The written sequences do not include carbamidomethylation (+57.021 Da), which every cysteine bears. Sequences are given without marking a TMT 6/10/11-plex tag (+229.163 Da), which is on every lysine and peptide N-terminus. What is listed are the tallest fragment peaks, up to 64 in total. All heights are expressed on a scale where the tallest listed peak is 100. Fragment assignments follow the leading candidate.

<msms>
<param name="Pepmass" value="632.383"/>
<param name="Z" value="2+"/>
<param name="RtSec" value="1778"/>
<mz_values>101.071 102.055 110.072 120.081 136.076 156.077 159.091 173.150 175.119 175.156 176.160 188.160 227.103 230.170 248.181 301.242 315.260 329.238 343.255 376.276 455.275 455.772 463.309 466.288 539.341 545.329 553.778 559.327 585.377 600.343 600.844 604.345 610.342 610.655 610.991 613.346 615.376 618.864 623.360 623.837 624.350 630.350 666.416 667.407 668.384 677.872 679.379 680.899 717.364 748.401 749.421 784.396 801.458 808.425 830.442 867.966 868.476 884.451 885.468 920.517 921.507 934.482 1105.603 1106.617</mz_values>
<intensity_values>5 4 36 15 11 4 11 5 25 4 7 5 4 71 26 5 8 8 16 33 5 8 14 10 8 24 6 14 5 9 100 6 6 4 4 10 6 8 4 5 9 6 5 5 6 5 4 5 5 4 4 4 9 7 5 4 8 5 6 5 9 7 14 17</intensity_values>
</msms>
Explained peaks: 102.055 is immonium E, 230.170 is tag ion, 315.260 is a1, 343.255 is b1, 376.276 is y1, 463.309 is y2, 585.377 is b3, 679.379 is y4, 801.458 is b5, 808.425 is y5, 921.507 is y6
Candidates, best first:
1. LIETDSK, strong
Elemental formula: C50[13C]8H100N10[15N]2O18
Intensity explained: 25%
Neutral mass: 1262.751 Da
Stretches of unproven order: T4-D5

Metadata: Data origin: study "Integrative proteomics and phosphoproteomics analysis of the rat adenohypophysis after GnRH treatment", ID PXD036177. Organism of origin: Rattus norvegicus. Experimental condition: material: adenohypophysis; multiplexed conditions: negative control and GnRH (gonadorelin) treated. Protein digestion was performed with trypsin. Spectra from Q Exactive HF, fragmentation method HCD.